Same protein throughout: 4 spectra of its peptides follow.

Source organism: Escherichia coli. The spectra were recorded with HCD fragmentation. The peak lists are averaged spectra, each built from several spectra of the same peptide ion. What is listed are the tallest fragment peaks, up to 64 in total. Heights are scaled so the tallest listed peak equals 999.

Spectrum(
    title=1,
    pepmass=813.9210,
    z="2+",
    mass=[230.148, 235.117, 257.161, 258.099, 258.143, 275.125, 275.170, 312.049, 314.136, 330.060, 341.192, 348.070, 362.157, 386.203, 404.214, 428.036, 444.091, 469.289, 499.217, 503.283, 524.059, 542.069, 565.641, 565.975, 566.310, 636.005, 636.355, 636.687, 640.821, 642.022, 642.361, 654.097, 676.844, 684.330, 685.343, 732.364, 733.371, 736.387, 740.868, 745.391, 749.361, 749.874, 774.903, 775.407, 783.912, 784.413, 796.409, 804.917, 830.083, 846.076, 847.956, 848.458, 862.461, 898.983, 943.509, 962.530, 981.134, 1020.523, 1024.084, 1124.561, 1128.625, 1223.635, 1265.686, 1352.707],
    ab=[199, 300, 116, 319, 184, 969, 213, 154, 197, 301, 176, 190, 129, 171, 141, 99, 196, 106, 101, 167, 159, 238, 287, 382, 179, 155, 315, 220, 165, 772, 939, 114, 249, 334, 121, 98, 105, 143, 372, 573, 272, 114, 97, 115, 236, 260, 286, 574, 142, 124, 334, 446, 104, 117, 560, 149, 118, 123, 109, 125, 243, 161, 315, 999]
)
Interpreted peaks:
  275.170 y2
  404.214 y3
  503.283 y4
  733.371 y6
  943.509 y8
  1128.625 y10
  1265.686 y11
  745.391 y13^2+
  275.125 b2
  362.157 b3
  499.217 b4
  684.330 b6
  1124.561 b10
  1223.635 b11
  676.844 b12^2+
  740.868 b13^2+
  257.161 y2-H2O
  258.143 y2-NH3
  386.203 y3-H2O
  736.387 y13-H2O^2+
  804.917 precursor-H2O^2+
  685.343 b6 isotope
Putative IDs:
1. HHSHGKPLTEVEQK, very high, 99%

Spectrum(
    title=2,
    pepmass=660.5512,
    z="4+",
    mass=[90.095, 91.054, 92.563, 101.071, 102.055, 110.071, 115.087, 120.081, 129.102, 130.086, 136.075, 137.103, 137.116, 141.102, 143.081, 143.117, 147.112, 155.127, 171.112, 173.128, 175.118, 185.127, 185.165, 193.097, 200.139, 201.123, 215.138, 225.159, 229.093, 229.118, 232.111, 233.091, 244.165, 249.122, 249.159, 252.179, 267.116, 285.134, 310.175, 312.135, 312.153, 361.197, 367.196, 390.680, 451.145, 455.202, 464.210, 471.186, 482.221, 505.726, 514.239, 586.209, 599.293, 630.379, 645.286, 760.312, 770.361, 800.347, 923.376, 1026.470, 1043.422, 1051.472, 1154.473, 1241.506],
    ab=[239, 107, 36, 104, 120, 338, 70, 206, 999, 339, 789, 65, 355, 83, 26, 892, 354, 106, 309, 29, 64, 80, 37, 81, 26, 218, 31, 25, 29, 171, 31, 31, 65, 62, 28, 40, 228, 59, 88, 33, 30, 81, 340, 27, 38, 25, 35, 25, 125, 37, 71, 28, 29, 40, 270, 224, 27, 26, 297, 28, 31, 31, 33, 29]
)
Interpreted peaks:
  147.112 y1
  310.175 y2
  367.196 y3
  482.221 y4
  645.286 y5
  760.312 y6
  923.376 y7
  1051.472 y8
  1154.473 y9
  1241.506 y10
  171.112 b2
  129.102 y1-H2O
  130.086 y1-NH3
  464.210 y4-H2O
  143.117 a2
  201.123 internal VE-CO
  229.093 internal NN
  229.118 internal VE
  232.111 internal CK
  285.134 internal FH
  451.145 internal DYDG
  514.239 internal RNNE
  102.055 imm. E
  110.071 imm. H
  120.081 imm. F
  136.075 imm. Y
Putative IDs:
1. GIVEFHRNNETTSCKYDYDGYK, very high, 99%

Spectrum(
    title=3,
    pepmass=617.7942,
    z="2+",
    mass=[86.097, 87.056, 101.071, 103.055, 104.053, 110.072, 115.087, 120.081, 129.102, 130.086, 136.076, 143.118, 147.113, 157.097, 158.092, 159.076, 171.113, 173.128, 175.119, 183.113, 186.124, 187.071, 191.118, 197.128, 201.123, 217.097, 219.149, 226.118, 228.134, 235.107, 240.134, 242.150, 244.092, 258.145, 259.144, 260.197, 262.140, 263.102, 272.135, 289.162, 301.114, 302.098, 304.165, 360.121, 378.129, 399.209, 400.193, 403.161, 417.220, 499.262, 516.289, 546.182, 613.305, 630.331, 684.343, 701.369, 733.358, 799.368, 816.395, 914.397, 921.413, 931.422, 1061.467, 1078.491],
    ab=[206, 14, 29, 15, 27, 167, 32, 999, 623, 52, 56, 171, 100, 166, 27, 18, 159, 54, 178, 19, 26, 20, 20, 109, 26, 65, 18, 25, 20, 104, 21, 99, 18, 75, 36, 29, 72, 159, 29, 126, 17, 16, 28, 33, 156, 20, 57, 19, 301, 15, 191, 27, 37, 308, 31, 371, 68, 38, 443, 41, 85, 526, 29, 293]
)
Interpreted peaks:
  175.119 y1
  289.162 y2
  417.220 y3
  516.289 y4
  630.331 y5
  701.369 y6
  816.395 y7
  931.422 y8
  1078.491 y9
  157.097 b2
  304.165 b3
  158.092 y1-NH3
  272.135 y2-NH3
  399.209 y3-H2O
  400.193 y3-NH3
  499.262 y4-NH3
  613.305 y5-NH3
  684.343 y6-NH3
  799.368 y7-NH3
  914.397 y8-NH3
  1061.467 y9-NH3
  129.102 a2
  159.076 internal DA-CO
  187.071 internal DA
  228.134 internal VQ
  235.107 internal FD-CO
  263.102 internal FD
  301.114 internal DAN
  302.098 internal DDA
  378.129 internal FDD
  87.056 imm. N
  101.071 imm. Q
  120.081 imm. F
Putative IDs:
1. GVFDDANVQNR, very high, 99%

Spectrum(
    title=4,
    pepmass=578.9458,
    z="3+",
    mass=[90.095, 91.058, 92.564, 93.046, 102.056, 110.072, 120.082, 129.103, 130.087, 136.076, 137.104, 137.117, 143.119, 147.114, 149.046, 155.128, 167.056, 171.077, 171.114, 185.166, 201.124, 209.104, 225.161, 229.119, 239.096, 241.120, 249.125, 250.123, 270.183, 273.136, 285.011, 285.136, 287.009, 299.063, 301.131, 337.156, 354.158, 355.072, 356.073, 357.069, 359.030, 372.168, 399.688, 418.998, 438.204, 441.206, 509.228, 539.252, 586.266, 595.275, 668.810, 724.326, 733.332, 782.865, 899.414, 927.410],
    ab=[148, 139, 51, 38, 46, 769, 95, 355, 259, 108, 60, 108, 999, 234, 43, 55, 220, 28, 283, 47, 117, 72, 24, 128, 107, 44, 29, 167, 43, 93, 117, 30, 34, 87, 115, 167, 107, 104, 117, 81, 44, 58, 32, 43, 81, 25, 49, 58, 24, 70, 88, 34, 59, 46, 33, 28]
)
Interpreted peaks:
  147.114 y1
  250.123 y2
  337.156 y3
  438.204 y4
  539.252 y5
  595.275 y10^2+
  668.810 y11^2+
  733.332 y12^2+
  782.865 y13^2+
  171.114 b2
  270.183 b3
  129.103 y1-H2O
  130.087 y1-NH3
  586.266 y10-H2O^2+
  724.326 y12-H2O^2+
  143.119 a2
  201.124 internal VE-CO
  229.119 internal VE
  285.136 internal FH
  102.056 imm. E
  110.072 imm. H
  120.082 imm. F
Putative IDs:
1. GIVEFHRNNETTSCK, very high, 99%

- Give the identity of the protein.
  Metal-binding protein ZinT (zinT, P76344).

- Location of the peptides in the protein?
  HHSHGKPLTEVEQK (26-39), GVFDDANVQNR (43-53), GIVEFHRNNETTSCK (113-127), GIVEFHRNNETTSCKYDYDGYK (113-134).

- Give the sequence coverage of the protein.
  Sequence coverage is 22% (47 of 216 residues).